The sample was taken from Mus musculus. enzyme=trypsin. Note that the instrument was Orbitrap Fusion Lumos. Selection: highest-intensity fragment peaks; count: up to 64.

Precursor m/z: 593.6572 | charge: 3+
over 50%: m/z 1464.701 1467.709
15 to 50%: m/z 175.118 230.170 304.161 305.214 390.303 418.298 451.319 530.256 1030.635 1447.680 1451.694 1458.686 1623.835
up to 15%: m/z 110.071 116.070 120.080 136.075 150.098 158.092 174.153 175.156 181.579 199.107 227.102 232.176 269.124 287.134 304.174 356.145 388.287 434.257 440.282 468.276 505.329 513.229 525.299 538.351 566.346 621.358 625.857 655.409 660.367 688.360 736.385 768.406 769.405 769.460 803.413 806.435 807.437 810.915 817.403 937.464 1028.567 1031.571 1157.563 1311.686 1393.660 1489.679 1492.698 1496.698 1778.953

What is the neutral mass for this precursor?
Take the m/z, subtract 1.00728, multiply what remains by 3, and you get 1777.950 Da.

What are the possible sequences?
- [+304.2071]-YGYEK[+304.2071]PEER (0.99)

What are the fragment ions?
175.118 y1; 304.161 y2; 530.256 y4; 1311.686 y8; 468.276 b1; 525.299 b2; 688.360 b3; 817.403 b4; 158.092 y1-NH3; 287.134 y2-NH3; 513.229 y4-NH3; 440.282 a1; 660.367 a3; 1778.953 precursor; 356.145 PEE internal; 136.075 imm Y; 305.214 cleaved tag

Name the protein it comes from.
Ubiquitin-conjugating enzyme E2 G1 (Ube2g1, P62254), residues 102 to 110.